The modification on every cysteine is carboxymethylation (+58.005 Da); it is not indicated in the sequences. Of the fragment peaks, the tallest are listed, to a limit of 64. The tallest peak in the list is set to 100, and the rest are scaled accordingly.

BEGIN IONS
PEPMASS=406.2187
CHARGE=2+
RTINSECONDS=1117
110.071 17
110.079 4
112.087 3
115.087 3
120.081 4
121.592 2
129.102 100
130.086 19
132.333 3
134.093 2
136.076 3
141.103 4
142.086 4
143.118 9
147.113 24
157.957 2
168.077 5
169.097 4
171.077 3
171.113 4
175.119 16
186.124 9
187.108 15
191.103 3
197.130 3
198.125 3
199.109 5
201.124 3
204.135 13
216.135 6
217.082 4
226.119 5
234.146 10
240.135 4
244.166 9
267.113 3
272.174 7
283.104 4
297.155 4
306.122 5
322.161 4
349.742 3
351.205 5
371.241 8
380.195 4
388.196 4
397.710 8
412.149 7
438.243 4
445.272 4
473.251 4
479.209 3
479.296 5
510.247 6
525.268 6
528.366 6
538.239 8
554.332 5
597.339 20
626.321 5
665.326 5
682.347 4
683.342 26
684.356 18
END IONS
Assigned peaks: y1 +K = 147.11, y2 +G = 204.14, y3 +F = 351.21, y4 +S = 438.24, y5 +S = 525.27, y6 +T = 626.32, y7 +G = 683.34, b2 +KG = 186.12, b7 = 665.33, y1-H2O = 129.10, y1-NH3 = 130.09, y2-NH3 = 187.11, b2-NH3 = 169.10, parent-NH3++ = 397.71, imm F = 120.08
Leading candidate: KGTSSFGK
Chance of being right: 99%
Modified residues: none; Mass error: -0.9 ppm; Cleavages seen: 7 of 7; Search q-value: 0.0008; Protein match: Large ribosomal subunit protein eL37 (RPL37, P61927); Termini: one end was not made by the enzyme

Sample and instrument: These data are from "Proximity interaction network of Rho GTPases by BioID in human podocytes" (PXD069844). Derived from Homo sapiens. Recorded for this sample: material: immortalized podocytes, streptavidin pulldown; treatment: BioID bait Cdc42; genotype: wild type. The proteins underwent trypsin digestion. These spectra were measured on Orbitrap Fusion.